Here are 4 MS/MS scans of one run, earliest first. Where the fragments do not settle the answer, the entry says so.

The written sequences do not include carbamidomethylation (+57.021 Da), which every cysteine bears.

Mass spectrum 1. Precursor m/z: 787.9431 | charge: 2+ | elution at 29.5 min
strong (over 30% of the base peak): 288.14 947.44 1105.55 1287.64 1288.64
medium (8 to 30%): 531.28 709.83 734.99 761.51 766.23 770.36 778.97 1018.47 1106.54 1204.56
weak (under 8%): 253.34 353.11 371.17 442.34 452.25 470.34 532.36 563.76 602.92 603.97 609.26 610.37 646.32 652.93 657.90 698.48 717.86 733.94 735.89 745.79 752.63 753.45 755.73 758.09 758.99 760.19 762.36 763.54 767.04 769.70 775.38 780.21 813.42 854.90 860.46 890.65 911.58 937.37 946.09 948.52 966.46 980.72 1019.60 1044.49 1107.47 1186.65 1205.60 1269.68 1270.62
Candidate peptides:
1. GVTLVSASTLDKDLR (prob. 0.99)
What each peak is: 288.14 y2, 353.11 b4-H2O, 371.17 b4, 442.34 a5, 452.25 b5-H2O, 470.34 b5, 531.28 y4, 602.92 y11++, 646.32 y5, 709.83 y13++, 778.97 precursor-H2O++, 860.46 y7, 947.44 y8, 948.52 y8 M+1, 1018.47 y9, 1019.60 y9 M+1, 1044.49 b11, 1105.55 y10, 1106.54 y10 M+1, 1186.65 y11-H2O, 1204.56 y11, 1205.60 y11 M+1, 1269.68 b13-H2O, 1287.64 b13, 1288.64 b13 M+1

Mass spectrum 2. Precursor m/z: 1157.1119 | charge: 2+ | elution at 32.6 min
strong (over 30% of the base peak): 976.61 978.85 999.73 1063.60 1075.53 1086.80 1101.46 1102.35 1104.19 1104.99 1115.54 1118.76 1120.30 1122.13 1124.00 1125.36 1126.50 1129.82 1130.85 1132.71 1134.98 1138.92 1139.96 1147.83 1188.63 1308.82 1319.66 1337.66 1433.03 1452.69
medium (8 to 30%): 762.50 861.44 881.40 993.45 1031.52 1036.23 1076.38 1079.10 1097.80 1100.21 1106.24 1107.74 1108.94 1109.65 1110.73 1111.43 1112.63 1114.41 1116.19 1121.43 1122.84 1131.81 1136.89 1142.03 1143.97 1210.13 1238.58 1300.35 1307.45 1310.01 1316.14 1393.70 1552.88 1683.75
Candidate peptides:
1. IVSGGTDNHLMLVDVSTVGLTGK (prob. 0.90)
What each peak is: 762.50 y8, 861.44 y9, 881.40 b9, 976.61 y10, 1075.53 y11, 1076.38 y11 M+1, 1125.36 b11, 1147.83 precursor-H2O++, 1188.63 y12, 1238.58 b12, 1319.66 y13, 1337.66 b13, 1452.69 b14, 1683.75 y16

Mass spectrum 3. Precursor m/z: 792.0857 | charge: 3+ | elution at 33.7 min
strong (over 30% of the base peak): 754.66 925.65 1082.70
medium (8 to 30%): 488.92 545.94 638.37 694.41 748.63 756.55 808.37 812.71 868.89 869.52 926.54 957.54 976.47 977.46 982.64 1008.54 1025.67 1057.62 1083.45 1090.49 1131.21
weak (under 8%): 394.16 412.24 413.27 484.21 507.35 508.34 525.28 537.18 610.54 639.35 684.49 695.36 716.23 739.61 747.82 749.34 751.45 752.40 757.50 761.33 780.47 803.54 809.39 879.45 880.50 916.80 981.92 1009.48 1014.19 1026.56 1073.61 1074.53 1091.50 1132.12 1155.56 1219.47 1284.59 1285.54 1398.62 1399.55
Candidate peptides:
1. IPNSIILEQFENPANPIAHEK (prob. 0.99)
What each peak is: 394.16 b4-H2O, 412.24 b4, 484.21 y4, 488.92 y9++, 507.35 b5-H2O, 525.28 b5, 545.94 y10++, 638.37 b6, 639.35 b6 M+1, 694.41 y6, 695.36 y6 M+1, 747.82 y13++, 748.63 b13++ or y20-H2O+++, 751.45 b7, 752.40 b7 M+1, 754.66 y20+++, 808.37 y7, 809.39 y7 M+1, 812.71 y14++, 868.89 y15++, 879.45 y8, 880.50 b8, 925.65 y16++, 976.47 y9, 977.46 y9 M+1, 1008.54 b9, 1009.48 b9 M+1, 1025.67 y18++, 1082.70 y19++, 1090.49 y10, 1091.50 y10 M+1, 1131.21 y20++, 1155.56 b10, 1219.47 y11, 1284.59 b11, 1398.62 b12, 1399.55 b12 M+1

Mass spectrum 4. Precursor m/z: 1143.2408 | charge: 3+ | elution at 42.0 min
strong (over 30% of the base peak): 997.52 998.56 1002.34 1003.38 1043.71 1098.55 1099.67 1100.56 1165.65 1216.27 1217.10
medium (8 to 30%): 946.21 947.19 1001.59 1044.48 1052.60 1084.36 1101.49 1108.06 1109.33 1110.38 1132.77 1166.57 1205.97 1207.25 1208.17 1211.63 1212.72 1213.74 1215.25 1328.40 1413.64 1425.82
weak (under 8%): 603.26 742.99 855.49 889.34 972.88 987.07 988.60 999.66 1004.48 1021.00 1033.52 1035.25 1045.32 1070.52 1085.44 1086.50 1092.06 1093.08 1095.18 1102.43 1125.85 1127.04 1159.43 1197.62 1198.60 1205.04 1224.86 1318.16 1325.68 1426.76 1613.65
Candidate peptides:
1. LPEGVEMVM[Oxidation]PGDNVEM[Oxidation]EITLITPIAIEEGLR (prob. 0.70)
2. LPEGVEM[Oxidation]VMPGDNVEM[Oxidation]EITLITPIAIEEGLR (prob. 0.20)
The doubt is over which residue is modified.
What each peak is for the leading candidate: 603.26 y5, 855.49 b8, 997.52 y9, 998.56 y9 M+1, 1002.34 b9 or b18++, 1043.71 b19-H2O++, 1052.60 b19++, 1098.55 y10, 1099.67 y10 M+1, 1109.33 b20++, 1165.65 b21++, 1207.25 b22-H2O++, 1211.63 y11, 1212.72 y11 M+1, 1216.27 b22++, 1413.64 b26++, 1425.82 y13, 1426.76 y13 M+1, 1613.65 b15

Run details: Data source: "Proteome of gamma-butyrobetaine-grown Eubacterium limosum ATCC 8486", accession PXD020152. Sample species: Eubacterium limosum. Proteolysis was carried out with trypsin. The data come from Orbitrap Fusion. Fragment m/z values are accurate only to about 0.5.